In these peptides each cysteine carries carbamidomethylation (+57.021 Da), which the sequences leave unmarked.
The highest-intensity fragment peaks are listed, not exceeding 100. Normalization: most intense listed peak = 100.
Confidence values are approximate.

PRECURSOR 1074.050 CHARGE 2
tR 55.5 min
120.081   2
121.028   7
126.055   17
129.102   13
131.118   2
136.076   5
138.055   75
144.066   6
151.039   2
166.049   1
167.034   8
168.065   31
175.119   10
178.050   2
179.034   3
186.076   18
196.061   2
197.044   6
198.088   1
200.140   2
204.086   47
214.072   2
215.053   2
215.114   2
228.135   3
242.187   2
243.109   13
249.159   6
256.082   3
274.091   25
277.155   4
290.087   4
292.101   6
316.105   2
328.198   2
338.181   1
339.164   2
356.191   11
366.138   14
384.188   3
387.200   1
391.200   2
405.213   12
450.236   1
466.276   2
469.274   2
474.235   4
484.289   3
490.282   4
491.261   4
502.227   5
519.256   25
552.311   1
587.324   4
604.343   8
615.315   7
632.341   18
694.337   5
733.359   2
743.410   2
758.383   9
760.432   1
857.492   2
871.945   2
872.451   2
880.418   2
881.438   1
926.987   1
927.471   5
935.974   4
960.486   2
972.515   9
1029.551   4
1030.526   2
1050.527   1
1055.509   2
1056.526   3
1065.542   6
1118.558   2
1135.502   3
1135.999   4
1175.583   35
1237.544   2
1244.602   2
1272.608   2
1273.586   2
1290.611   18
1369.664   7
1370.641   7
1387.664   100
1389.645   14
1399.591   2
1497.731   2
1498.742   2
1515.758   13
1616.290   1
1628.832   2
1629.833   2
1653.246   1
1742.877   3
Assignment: YIQNIKPN(+0.98)GGTNINEALMR
ID confidence: almost certain
Chemical formula: C92H151N27O30S
Theoretical neutral mass: 2146.0841 Da
Matched intensity: 51%
Cleavages seen: 12 of 18
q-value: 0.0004
Source protein: Inter-alpha-trypsin inhibitor heavy chain 2 (itih2, A0A8C4NZU9)
Location: 383-401
Interpreted peaks:
Imm-Y: 136.076
y1: 175.119
internal NI-CO: 200.140
internal QN-CO: 215.114
internal NI: 228.135
internal IK: 242.187
internal QN: 243.109
a2: 249.159
b2: 277.155
internal IQN: 356.191
b3-H2O: 387.200
b3: 405.213
internal IQNI: 469.274
internal QNIK: 484.289
y4: 490.282
a4: 491.261
b4-NH3: 502.227
b4: 519.256
a5: 604.343
b5-NH3: 615.315
b5: 632.341
y13 2+: 694.337
y6: 733.359
b6-NH3: 743.410
y14 2+: 758.383
b6: 760.432
b7: 857.492
y16 2+: 871.945
y16 2+ M+1: 872.451
y17 2+: 935.974
y8: 960.486
b8: 972.515
parent-NH3 2+: 1065.542
y10: 1118.558
y11: 1175.583
y12-H2O: 1272.608
y12-NH3: 1273.586
y12: 1290.611
y13-H2O: 1369.664
y13-NH3: 1370.641
y13: 1387.664
y14-NH3: 1498.742
y14: 1515.758
y15: 1628.832
y15 M+1: 1629.833
y16: 1742.877

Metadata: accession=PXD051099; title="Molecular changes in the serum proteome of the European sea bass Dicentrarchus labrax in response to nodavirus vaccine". Source organism: Dicentrarchus labrax. Conditions of this sample: material: blood serum. Proteolysis: trypsin. The measurements were made on Orbitrap Exploris 480.